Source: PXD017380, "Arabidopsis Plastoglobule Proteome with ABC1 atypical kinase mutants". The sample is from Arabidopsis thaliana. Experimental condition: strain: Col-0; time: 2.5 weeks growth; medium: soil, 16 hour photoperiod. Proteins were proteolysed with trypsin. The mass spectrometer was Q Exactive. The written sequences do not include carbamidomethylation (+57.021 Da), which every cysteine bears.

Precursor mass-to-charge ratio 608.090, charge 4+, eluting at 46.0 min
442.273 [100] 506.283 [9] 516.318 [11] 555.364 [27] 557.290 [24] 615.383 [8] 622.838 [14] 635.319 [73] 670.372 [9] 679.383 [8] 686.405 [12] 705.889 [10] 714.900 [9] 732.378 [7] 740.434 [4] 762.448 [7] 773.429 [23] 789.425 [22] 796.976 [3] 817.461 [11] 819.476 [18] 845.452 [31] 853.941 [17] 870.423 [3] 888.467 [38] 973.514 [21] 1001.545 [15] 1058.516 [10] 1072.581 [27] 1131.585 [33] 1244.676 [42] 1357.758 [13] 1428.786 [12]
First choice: RSVYEPLQTGLIAIDSMIPIGR
P(correct): 99%
Mods: none | Molecular formula: C108H181N29O32S | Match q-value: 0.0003 | From protein: ATP synthase subunit alpha, chloroplastic (atpA, P56757) | Location: 141-162 | Taxon: Arabidopsis thaliana | Precursor neutral mass: 2428.331 Da
Annotated peaks:
442.27  y4
555.36  y5
557.29  b10-H2O^2+
622.84  b11^2+
635.32  b5
670.37  b12-H2O^2+
679.38  b12^2+
686.41  y6
705.89  b13-H2O^2+
714.90  b13^2+
732.38  b6
773.43  y7
817.46  a7
845.45  b7
888.47  y8
973.51  b8
1001.55  y9
1072.58  y10
1131.59  b10
1244.68  b11
1357.76  b12
1428.79  b13
Likely also present: LEGDRESTLGFVDLLR (3+, m/z 607.33): y4 516.32, y5 615.38, y7 819.48, b10 1058.52